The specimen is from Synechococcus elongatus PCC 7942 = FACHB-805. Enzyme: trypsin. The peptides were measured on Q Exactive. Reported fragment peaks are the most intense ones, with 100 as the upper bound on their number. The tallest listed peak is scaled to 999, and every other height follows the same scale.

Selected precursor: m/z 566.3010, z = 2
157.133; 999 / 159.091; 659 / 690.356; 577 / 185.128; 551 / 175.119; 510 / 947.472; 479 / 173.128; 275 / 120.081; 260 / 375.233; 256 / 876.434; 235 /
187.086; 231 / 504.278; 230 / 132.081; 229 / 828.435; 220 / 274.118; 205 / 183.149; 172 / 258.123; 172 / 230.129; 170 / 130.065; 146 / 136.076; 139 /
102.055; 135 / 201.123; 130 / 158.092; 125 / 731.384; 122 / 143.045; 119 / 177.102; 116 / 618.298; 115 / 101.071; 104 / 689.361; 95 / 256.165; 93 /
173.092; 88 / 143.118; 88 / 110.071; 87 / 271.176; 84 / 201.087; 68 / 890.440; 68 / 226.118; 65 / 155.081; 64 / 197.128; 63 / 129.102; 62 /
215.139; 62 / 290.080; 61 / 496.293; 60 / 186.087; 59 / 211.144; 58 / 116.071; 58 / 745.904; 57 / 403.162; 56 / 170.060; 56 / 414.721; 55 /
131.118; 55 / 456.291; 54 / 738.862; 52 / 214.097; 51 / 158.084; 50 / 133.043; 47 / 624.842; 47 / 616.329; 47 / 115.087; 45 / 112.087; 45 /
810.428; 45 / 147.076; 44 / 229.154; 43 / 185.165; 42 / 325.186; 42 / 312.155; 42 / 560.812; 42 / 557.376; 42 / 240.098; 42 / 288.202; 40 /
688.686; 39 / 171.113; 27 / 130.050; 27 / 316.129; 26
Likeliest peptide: AIAWWESLR (confident, 99%)
Modifications: none | Formula: C54H78N14O13 | Theoretical neutral mass: 1130.5873 Da | Mass error: +0.1 ppm | Bond coverage: 7 of 8 | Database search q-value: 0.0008 | Protein match: 3-isopropylmalate dehydratase large subunit (leuC, Q31LZ1) | Protein positions: 259-267 | Precursor neutral mass: 1130.587 Da
Interpreted peaks: 157.133 (a_2), 159.091 (immonium W), 690.356 (y_5), 185.128 (b_2), 175.119 (y_1), 947.472 (y_7), 173.128 (int(SL-CO)), 375.233 (y_3), 876.434 (y_6), 504.278 (y_4), 258.123 (int(AW)), 230.129 (int(AW-CO)), 102.055 (immonium E), 201.123 (int(SL)), 158.092 (y_1-NH3), 256.165 (b_3), 271.176 (y_2-NH3), 403.162 (int(WES)), 112.087 (immonium R-NH3), 288.202 (y_2), 316.129 (int(WE))